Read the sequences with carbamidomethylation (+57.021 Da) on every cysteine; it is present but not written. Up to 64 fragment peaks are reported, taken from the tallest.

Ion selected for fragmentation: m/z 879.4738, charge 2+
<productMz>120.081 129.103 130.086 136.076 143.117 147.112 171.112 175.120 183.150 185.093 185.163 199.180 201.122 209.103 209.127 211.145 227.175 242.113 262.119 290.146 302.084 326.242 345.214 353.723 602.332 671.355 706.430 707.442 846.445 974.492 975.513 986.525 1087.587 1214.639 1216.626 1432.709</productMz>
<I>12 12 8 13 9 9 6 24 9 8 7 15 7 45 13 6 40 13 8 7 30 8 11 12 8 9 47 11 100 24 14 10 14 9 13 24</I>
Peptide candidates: {"LLVSEELQPFGEQLR": "99%"}
Molecular formula: C79H128N20O25
Theoretical neutral mass: 1756.9359 Da
Matched intensity: 47%
Bonds covered: 8 of 14
Order not fixed by the main ion series: S4-E5, P9-F10, G11-L14
Peak assignments:
175.120: y1
602.332: y5
846.445: y7
974.492: y8
1087.587: y9
1216.626: y10
1432.709: y12
227.175: b2
326.242: b3
671.355: b6
199.180: a2
120.081: immonium F

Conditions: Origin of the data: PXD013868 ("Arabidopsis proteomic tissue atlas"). Sample from Arabidopsis thaliana. The sample: strain: Columbia-0; genotype: wild type. Digestion protease: trypsin. Mass spectrometer Q Exactive HF, fragmentation HCD.